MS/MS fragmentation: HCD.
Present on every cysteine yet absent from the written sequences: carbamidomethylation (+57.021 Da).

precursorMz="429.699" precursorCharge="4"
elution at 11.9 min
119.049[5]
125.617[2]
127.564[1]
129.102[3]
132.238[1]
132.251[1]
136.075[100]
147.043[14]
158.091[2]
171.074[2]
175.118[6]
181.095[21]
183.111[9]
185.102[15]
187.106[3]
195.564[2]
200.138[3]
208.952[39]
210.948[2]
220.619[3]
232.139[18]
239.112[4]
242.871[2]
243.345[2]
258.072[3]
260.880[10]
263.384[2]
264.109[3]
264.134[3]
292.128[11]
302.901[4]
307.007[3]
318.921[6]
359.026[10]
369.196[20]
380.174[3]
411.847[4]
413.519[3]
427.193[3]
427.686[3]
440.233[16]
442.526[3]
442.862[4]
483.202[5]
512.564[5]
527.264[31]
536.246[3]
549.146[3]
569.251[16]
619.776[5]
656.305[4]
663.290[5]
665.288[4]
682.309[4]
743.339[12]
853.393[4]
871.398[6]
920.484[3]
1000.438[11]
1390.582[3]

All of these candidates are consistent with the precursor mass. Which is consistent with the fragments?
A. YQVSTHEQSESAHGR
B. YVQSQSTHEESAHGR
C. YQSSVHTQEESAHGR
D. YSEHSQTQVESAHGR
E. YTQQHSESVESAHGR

A
Matched b and y fragment ions: 18 for A, 13 for B, 10 for C, 9 for D and 9 for E.

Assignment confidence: confident
Labelled peaks:
175.118 → y1
232.139 → y2
369.196 → y3
185.102 → y3 2+
440.233 → y4
220.619 → y4 2+
527.264 → y5
264.134 → y5 2+
656.305 → y6
743.339 → y7
871.398 → y8
1000.438 → y9
569.251 → y10 2+
619.776 → y11 2+
413.519 → y11 3+
663.290 → y12 2+
442.526 → y12 3+
292.128 → b2
158.091 → y1-NH3
853.393 → y8-H2O
427.193 → y8-H2O 2+
427.686 → y8-NH3 2+
665.288 → b12-H2O 2+
187.106 → VS internal
239.112 → TH internal
136.075 → immonium Y
442.862 → y12 3+ iso1